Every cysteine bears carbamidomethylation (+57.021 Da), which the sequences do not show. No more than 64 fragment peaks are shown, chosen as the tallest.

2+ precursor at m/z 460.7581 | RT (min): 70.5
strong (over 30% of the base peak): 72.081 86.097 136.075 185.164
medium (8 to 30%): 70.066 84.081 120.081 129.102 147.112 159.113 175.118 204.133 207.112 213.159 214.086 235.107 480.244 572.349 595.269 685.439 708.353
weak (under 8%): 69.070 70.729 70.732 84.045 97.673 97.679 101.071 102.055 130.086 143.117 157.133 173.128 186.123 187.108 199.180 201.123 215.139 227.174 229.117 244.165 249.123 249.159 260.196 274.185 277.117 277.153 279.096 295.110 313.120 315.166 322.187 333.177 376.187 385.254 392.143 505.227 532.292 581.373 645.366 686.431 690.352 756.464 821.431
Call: VIIDFEGK
Match probability: 0.99
Next best: none
Explained intensity: 67%
Cleavages seen: 7 of 7
Residues whose order the peaks leave open: none
Explained peaks: y1 (147.112) | y2 (204.133) | y3 (333.177) | y4 (480.244) | y5 (595.269) | y6 (708.353) | y7 (821.431) | b2 (213.159) | y1-H2O (129.102) | y1-NH3 (130.086) | y2-H2O (186.123) | y2-NH3 (187.108) | y3-H2O (315.166) | a2 (185.164) | int II-CO (199.180) | int ID-CO (201.123) | int II (227.174) | int ID (229.117) | int FE-CO (249.123) | int FE (277.117) | int IDF (376.187) | int DFE (392.143) | int IDFE (505.227) | imm. V (72.081) | imm. E-H2O (84.045) | imm. K-NH3 (84.081) | imm. L/I (86.097) | imm. E (102.055) | imm. F (120.081)

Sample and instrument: Protease: trypsin. Acquisition: HCD on Q Exactive Plus.